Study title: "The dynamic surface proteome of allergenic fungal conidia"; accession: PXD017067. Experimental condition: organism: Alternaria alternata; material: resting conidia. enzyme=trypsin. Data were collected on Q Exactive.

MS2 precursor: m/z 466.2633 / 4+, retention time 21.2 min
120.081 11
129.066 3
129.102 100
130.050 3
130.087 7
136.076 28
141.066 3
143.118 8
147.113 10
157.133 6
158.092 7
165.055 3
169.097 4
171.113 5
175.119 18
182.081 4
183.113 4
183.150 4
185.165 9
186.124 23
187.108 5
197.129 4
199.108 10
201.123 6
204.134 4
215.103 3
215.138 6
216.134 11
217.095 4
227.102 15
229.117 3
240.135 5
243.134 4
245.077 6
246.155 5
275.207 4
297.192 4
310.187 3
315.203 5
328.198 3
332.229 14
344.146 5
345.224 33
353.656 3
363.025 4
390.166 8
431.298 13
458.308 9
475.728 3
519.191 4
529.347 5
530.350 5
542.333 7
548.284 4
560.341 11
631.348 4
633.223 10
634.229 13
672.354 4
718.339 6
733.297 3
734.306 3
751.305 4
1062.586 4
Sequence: SKVDELKPEYLEVGKK
Certainty: very high
Elemental formula: C84H140N20O27
Bond coverage: 9 of 15
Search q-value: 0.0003
Protein match: Guanine nucleotide-binding protein subunit beta-like protein (AA0117_g9252, A0A177DM67)
Location: 265-280
Measured neutral mass: 1861.024 Da
Marked peaks:
120.081 11 ?
129.066 3 ?
129.102 100 y1-18
130.050 3 ?
130.087 7 y1-17
136.076 28 imm Y
141.066 3 ?
143.118 8 ?
147.113 10 y1
157.133 6 ?
158.092 7 ?
165.055 3 ?
169.097 4 ?
171.113 5 ?
175.119 18 ?
182.081 4 ?
183.113 4 ?
183.150 4 ?
185.165 9 ?
186.124 23 ?
187.108 5 ?
197.129 4 ?
199.108 10 b2-17
201.123 6 ?
204.134 4 ?
215.103 3 ?
215.138 6 ?
216.134 11 b2
217.095 4 ?
227.102 15 ?
229.117 3 ?
240.135 5 ?
243.134 4 ?
245.077 6 ?
246.155 5 ?
275.207 4 y2
297.192 4 b3-18
310.187 3 ?
315.203 5 b3
328.198 3 ?
332.229 14 y3
344.146 5 int(VDE)
345.224 33 ?
353.656 3 ?
363.025 4 ?
390.166 8 int(PEY)
431.298 13 y4
458.308 9 ?
475.728 3 ?
519.191 4 ?
529.347 5 ?
530.350 5 ?
542.333 7 y5-18
548.284 4 ?
560.341 11 y5
631.348 4 ?
633.223 10 ?
634.229 13 ?
672.354 4 b6
718.339 6 ?
733.297 3 ?
734.306 3 ?
751.305 4 ?
1062.586 4 y9